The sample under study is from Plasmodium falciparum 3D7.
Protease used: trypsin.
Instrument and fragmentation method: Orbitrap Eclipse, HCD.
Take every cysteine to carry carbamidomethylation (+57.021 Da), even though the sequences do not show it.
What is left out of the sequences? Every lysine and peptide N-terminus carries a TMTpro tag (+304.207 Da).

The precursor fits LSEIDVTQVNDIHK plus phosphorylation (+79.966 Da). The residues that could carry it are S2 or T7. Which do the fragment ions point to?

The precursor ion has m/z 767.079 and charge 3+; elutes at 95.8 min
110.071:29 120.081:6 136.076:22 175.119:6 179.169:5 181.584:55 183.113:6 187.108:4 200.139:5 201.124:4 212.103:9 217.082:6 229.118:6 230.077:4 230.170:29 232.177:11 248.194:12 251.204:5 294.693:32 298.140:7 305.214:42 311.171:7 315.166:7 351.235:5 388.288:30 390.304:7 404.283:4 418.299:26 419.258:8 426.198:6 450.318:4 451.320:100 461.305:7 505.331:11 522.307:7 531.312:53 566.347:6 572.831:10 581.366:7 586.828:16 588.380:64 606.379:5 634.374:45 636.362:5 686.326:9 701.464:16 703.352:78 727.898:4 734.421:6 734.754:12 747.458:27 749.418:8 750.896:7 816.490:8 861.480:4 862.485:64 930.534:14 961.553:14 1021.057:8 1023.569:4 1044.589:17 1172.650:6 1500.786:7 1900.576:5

b3 at 634.374, b4 at 747.458 and b5 at 862.485 will fit T7 but will not fit S2. The peptide is LSEIDVT[Phospho]QVNDIHK, with the modification on T7.

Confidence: 99%
Fragment assignments: 110.071 -> imm. H, 201.124 -> internal ID-CO, 217.082 -> internal SE, 229.118 -> internal ID, 230.077 -> internal ND, 294.693 -> y2++, 305.214 -> cleaved tag, 351.235 -> y3++, 390.304 -> a1, 418.299 -> b1, 451.320 -> y1, 505.331 -> b2, 588.380 -> y2, 606.379 -> a3, 634.374 -> b3, 701.464 -> y3, 727.898 -> y10-H3PO4++, 734.421 -> precursor-H3PO4+++, 734.754 -> precursor-H3PO4+++ iso1, 747.458 -> b4, 816.490 -> y4, 862.485 -> b5, 930.534 -> y5, 961.553 -> b6, 1044.589 -> b7-H3PO4, 1172.650 -> b8-H3PO4, 1500.786 -> b11-H3PO4